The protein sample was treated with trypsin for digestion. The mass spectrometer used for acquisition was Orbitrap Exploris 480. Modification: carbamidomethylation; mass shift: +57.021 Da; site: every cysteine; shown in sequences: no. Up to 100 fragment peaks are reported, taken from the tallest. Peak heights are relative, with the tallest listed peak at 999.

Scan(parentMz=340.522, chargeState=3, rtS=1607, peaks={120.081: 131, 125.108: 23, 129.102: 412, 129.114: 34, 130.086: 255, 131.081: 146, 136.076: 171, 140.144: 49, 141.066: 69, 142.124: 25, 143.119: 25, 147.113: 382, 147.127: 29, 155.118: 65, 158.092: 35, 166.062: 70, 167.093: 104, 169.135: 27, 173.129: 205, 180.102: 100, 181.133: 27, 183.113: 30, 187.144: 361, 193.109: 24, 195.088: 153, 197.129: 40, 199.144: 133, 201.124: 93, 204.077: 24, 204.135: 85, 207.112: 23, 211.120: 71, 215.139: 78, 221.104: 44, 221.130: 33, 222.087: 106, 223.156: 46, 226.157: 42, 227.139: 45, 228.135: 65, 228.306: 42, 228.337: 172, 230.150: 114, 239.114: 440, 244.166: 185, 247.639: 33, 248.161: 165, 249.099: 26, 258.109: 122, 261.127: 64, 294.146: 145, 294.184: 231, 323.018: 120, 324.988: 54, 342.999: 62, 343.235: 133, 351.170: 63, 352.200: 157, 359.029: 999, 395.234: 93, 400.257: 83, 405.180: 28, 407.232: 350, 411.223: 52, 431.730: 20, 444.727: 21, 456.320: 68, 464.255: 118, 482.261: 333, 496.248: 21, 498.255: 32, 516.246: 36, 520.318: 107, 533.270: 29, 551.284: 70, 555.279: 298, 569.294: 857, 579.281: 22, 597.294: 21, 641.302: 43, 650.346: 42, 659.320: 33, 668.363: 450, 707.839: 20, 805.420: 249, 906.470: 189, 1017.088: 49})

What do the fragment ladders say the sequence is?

The precursor appears at m/z 340.522 with charge 3+; its neutral mass is 1018.544 Da.

With water plus a proton (19.018) as the starting point, the y ladder from the C-terminus reads:
y1 147.113: +128.095 = K
y2 248.161: +101.048 = T
y3 411.223: +163.062 = Y
y4 498.255: +87.032 = S
y5 555.279: +57.024 = G
y6 668.363: +113.084 = L/I
y7 805.420: +137.057 = H
y8 906.470: +101.050 = T
From the last y ion up to MH+: 113.08 = L/I

b series, reading in from the N-terminus, initial value a proton (1.007):
b2 215.139: +214.132 = a gap that fits L/I + T (order open)
b3 352.200: +137.061 = H

With a calculated mass of 1018.545 Da, LTHIGSYTK is the matched peptide. The steps do not tell L from I, so the letters chosen there are not shown by the ladders.

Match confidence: confident
Peaks accounted for:
mz,ion
147.113,y1
248.161,y2
411.223,y3
498.255,y4
555.279,y5
668.363,y6
805.420,y7
906.470,y8
215.139,b2
352.200,b3
129.102,y1-18
130.086,y1-17
230.150,y2-18
650.346,y6-18
197.129,b2-18
187.144,a2
136.076,Imm-Y